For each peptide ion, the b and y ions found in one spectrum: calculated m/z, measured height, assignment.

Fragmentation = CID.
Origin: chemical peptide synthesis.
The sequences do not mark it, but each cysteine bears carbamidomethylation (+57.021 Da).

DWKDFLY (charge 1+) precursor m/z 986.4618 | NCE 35
[
430.208 3 b(3)
545.235 16 b(4)
685.356 11 y(5)
692.304 30 b(5)
805.388 100 b(6)
871.435 25 y(6)
]

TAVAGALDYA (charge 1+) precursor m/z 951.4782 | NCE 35
[
471.256 11 b(6)
552.266 1 y(5)
584.340 15 b(7)
609.288 6 y(6)
680.325 18 y(7)
699.367 44 b(8)
779.393 10 y(8)
862.430 100 b(9)
]

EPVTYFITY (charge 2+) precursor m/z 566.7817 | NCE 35
[
182.081 30 y(1)
227.103 2 b(2)
283.129 49 y(2)
396.213 5 y(3)
427.219 2 b(4)
543.281 31 y(4)
590.282 9 b(5)
706.345 3 y(5)
737.350 8 b(6)
807.392 2 y(6)
850.435 76 b(7)
906.461 5 y(7)
951.482 100 b(8)
]

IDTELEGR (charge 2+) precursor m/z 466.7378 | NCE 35
[
175.119 5 y(1)
229.118 45 b(2)
232.140 17 y(2)
330.166 12 b(3)
352.682 28 y(6)++
361.183 30 y(3)
410.196 5 y(7)++
459.209 23 b(4)
474.267 35 y(4)
572.293 11 b(5)
603.310 20 y(5)
701.335 5 b(6)
704.357 100 y(6)
758.357 3 b(7)
819.384 8 y(7)
]

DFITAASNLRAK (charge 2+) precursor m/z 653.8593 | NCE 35
[
218.150 3 y(2)
263.103 19 b(2)
344.709 3 y(6)++
374.251 11 y(3)
376.187 11 b(3)
380.227 3 y(7)++
415.746 8 y(8)++
466.270 38 y(9)++
477.234 14 b(4)
487.335 8 y(4)
522.812 100 y(10)++
545.288 8 b(10)++
548.271 14 b(5)
596.346 59 y(11)++
601.378 43 y(5)
619.309 49 b(6)
688.410 46 y(6)
706.341 19 b(7)
759.447 59 y(7)
820.384 8 b(8)
830.484 51 y(8)
931.532 68 y(9)
933.468 16 b(9)
1044.616 5 y(10)
1089.569 8 b(10)
1160.606 5 b(11)
]

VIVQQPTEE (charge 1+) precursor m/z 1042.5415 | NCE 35
[
312.228 2 b(3)
378.151 2 y(3)
440.287 11 b(4)
475.203 69 y(4)
568.345 97 b(5)
603.262 34 y(5)
665.398 5 b(6)
731.321 32 y(6)
766.446 7 b(7)
830.389 24 y(7)
895.488 100 b(8)
]